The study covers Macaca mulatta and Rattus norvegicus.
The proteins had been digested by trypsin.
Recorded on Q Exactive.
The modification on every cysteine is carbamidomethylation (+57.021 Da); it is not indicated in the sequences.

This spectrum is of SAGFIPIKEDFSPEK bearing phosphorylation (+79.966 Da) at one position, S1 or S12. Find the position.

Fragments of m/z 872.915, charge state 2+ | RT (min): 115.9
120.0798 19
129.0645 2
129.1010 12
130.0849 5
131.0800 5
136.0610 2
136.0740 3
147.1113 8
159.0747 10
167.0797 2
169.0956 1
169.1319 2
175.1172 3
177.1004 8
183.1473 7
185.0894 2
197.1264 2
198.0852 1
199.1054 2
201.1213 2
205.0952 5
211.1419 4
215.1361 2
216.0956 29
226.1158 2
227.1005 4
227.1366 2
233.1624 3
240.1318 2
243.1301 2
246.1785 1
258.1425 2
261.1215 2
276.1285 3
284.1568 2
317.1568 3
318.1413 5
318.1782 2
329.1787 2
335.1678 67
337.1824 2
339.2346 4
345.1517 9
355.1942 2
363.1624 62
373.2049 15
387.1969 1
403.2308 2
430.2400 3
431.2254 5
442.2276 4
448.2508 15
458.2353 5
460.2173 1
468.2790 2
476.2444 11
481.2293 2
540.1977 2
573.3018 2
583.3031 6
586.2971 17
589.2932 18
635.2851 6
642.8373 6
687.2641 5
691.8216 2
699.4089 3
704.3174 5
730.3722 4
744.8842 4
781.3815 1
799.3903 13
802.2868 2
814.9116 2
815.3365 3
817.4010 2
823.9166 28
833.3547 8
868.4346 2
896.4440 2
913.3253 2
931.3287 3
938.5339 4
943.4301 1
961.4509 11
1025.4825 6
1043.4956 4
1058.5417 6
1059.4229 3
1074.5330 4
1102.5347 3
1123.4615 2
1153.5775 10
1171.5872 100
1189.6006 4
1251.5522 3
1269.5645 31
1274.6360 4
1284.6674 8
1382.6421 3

b(3) at 216.0956, b(4) at 363.1624 and y(10) at 1269.5645: consistent with S12, not with S1. The site is S12: SAGFIPIKEDFS[+79.9663]PEK.

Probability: 99%
Fragment annotation: 1171.5872: y(10)-H3PO4; 335.1678: a(4); 363.1624: b(4); 1269.5645: y(10); 216.0956: b(3); 823.9166: parent-H3PO4++; 120.0798: immonium F; 589.2932: y(5)-H3PO4; 586.2971: y(10)-H3PO4++; 448.2508: a(5); 373.2049: y(3); 129.1010: y(1)-H2O; 476.2444: b(5); 961.4509: y(8)-H3PO4; 159.0747: b(2); 345.1517: b(4)-H2O; 177.1004: GF-CO internal; 147.1113: y(1); 1284.6674: y(11)-H3PO4; 833.3547: y(7)-H3PO4; 183.1473: IP-CO internal; 642.8373: y(11)-H3PO4++; 1058.5417: b(10); 583.3031: PIKED internal; 635.2851: y(10)++; 458.2353: b(5)-H2O; 704.3174: y(6)-H3PO4; 205.0952: GF internal; 131.0800: a(2); 687.2641: y(5); 130.0849: y(1)-NH3; 211.1419: IP internal; 730.3722: PIKEDF internal; 227.1005: PE internal; 1274.6360: b(12)-H3PO4; 339.2346: PIK internal; 1074.5330: y(9)-H3PO4; 442.2276: y(4)-H3PO4; 744.8842: y(13)-H3PO4++; 1251.5522: y(10)-H2O; 1059.4229: y(8); 1382.6421: y(11); 931.3287: y(7); 540.1977: y(4); 199.1054: PE-CO internal; 481.2293: y(8)-H3PO4++; 258.1425: y(2)-H2O; 468.2790: PIKE internal; 802.2868: y(6); 573.3018: b(6); 913.3253: y(7)-H2O; 691.8216: y(11)++; 318.1782: GFI internal; 129.0645: AG internal; 355.1942: y(3)-H2O; 198.0852: b(3)-H2O